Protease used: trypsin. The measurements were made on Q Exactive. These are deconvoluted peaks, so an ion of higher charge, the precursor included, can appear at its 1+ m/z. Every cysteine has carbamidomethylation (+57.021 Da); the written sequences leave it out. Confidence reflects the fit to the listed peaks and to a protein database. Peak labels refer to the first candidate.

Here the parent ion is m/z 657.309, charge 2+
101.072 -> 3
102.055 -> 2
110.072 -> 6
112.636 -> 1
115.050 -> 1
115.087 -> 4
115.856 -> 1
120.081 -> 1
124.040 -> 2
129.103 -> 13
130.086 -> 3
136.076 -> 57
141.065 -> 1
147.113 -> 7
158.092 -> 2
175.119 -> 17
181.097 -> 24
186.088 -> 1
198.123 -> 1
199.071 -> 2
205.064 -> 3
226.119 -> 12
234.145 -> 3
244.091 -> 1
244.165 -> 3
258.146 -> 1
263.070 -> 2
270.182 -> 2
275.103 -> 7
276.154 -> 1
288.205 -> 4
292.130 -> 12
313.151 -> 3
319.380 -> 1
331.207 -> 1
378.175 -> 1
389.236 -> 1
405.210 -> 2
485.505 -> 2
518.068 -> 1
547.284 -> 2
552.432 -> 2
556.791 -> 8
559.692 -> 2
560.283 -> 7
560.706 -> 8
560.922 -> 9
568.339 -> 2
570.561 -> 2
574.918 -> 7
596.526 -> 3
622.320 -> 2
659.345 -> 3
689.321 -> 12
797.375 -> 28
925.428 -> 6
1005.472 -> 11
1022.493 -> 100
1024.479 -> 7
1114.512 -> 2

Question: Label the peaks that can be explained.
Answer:
y1: 175.119
y3: 405.210
y5: 547.284
y7: 797.375
y8: 925.428
y9: 1022.493
b2: 292.130
y1-NH3: 158.092
y9-NH3: 1005.472
b2-NH3: 275.103
int QP-CO: 198.123
int QP: 226.119
int PQS: 313.151
Q immonium: 101.072
E immonium: 102.055
Y immonium: 136.076

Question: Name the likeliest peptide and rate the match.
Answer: YQPQSYAATER - 99%

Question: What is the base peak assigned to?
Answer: The peak at m/z 1022.493 comes from y9, that is, the last 9 residues (PQSYAATER), charge 1+.

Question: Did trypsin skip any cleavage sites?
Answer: No site was missed.

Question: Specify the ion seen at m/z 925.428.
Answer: m/z 925.428 represents y8, namely the last 8 residues (QSYAATER), charge 1+.